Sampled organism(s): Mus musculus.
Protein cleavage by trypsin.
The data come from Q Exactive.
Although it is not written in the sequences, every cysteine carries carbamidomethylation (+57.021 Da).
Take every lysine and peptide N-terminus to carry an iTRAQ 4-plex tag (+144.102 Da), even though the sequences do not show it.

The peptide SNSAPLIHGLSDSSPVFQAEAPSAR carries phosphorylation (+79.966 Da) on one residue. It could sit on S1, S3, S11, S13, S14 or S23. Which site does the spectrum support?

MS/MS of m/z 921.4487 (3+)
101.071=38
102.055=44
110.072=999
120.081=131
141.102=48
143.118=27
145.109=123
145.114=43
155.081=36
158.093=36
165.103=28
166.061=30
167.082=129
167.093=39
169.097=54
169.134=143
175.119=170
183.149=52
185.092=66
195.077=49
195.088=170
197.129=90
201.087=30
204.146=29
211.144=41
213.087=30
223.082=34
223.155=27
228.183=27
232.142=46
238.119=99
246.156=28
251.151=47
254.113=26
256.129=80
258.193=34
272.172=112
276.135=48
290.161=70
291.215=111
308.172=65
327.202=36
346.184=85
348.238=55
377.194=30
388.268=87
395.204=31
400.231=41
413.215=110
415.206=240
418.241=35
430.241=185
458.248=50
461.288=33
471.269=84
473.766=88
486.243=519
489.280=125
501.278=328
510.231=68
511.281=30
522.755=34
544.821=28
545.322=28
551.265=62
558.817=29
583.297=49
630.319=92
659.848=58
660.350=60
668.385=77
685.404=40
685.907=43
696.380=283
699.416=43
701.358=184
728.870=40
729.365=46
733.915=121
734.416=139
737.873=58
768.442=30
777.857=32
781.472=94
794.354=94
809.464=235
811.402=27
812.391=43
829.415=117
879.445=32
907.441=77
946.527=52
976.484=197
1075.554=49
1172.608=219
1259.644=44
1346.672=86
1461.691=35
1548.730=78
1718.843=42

The assignment to S3 agrees with b1 at 232.142 and b2 at 346.184, while the assignment to S1 does not. Modification at S3 explains b6 at 794.354, b7 at 907.441 and y15 at 1548.730; modification at S11 does not. The evidence from b6 at 794.354, y13 at 1346.672 and y15 at 1548.730 fits S3 and not S13. The modification lies on S3, hence SNS(+79.97)APLIHGLSDSSPVFQAEAPSAR.

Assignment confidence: 0.99
Fragment ions: {"101.071": "imm(Q)", "102.055": "imm(E)", "110.072": "imm(H)", "120.081": "imm(F)", "141.102": "int AP-CO", "145.109": "whole tag", "158.093": "y1-NH3", "167.082": "int SP-H2O", "167.093": "int HG-CO", "169.097": "int AP", "169.134": "int PV-CO", "175.119": "y1", "183.149": "int PL-CO", "185.092": "int SP", "195.088": "int HG", "197.129": "int PV", "201.087": "int AE", "204.146": "a1", "211.144": "int PL", "223.155": "int IH-CO", "232.142": "b1", "238.119": "int APS-H2O", "246.156": "y2", "251.151": "int IH", "256.129": "int APS", "276.135": "int FQ", "308.172": "int IHG", "346.184": "b2", "395.204": "int HGLS", "413.215": "y4-NH3", "430.241": "y4", "461.288": "int PLIH", "473.766": "b8-H3PO4²⁺", "486.243": "b4-H3PO4", "501.278": "y5", "522.755": "b8²⁺", "551.265": "b9²⁺", "558.817": "b10-H3PO4²⁺", "583.297": "b5-H3PO4", "630.319": "y6", "659.848": "b12-H3PO4²⁺", "660.350": "b12-H3PO4²⁺ iso1", "696.380": "b6-H3PO4", "701.358": "y7", "794.354": "b6", "809.464": "b7-H3PO4", "811.402": "y8-H2O", "812.391": "y8-NH3", "829.415": "y8", "879.445": "a7", "907.441": "b7", "946.527": "b8-H3PO4", "976.484": "y9", "1075.554": "y10", "1172.608": "y11", "1259.644": "y12", "1346.672": "y13", "1461.691": "y14", "1548.730": "y15", "1718.843": "y17"}